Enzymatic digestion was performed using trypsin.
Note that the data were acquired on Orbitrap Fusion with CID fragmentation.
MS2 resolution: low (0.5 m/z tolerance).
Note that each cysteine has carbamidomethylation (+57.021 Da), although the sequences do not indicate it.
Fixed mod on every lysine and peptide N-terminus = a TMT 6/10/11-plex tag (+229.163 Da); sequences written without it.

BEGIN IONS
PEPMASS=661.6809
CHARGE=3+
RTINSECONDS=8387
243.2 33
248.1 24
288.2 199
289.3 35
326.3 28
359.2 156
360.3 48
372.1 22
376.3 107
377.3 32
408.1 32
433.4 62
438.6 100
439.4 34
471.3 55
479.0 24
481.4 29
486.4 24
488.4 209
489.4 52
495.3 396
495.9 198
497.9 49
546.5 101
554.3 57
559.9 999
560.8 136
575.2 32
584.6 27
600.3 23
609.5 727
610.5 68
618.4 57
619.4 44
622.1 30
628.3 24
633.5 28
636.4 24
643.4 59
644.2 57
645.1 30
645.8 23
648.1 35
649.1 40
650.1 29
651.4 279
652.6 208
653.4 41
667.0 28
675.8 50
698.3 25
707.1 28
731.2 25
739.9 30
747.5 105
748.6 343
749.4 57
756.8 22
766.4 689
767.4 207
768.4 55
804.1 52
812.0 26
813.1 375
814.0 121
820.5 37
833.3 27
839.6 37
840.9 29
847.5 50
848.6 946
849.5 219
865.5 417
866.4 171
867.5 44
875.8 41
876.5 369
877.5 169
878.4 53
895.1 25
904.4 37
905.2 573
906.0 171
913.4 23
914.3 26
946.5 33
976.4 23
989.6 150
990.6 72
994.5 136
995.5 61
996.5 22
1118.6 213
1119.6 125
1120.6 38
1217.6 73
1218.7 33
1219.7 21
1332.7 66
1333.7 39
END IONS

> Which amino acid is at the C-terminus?
Arginine, written R.

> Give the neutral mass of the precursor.
(m/z − 1.00728) × 3 = 1982.021 Da.

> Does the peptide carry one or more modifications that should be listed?
Nope.

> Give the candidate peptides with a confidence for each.
  LQFEELEVDYEAIR | confident, 99%

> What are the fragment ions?
| m/z | ion |
|---|---|
| 288.2 | y2 |
| 359.2 | y3 |
| 360.3 | y3 iso1 |
| 433.4 | y7 2+ |
| 488.4 | y4 |
| 489.4 | y4 iso1 |
| 495.3 | b6 2+ |
| 497.9 | y8 2+ |
| 554.3 | y9 2+ |
| 559.9 | b7 2+ |
| 609.5 | b8 2+ |
| 618.4 | b3 |
| 651.4 | y5 |
| 747.5 | b4 |
| 748.6 | b10 2+ |
| 766.4 | y6 |
| 767.4 | y6 iso1 |
| 813.1 | b11 2+ |
| 848.6 | b12 2+ |
| 865.5 | y7 |
| 866.4 | y7 iso1 |
| 876.5 | b5 |
| 877.5 | b5 iso1 |
| 905.2 | b13 2+ |
| 989.6 | b6 |
| 990.6 | b6 iso1 |
| 994.5 | y8 |
| 995.5 | y8 iso1 |
| 1118.6 | b7 |
| 1119.6 | b7 iso1 |
| 1217.6 | b8 |
| 1332.7 | b9 |
| 1333.7 | b9 iso1 |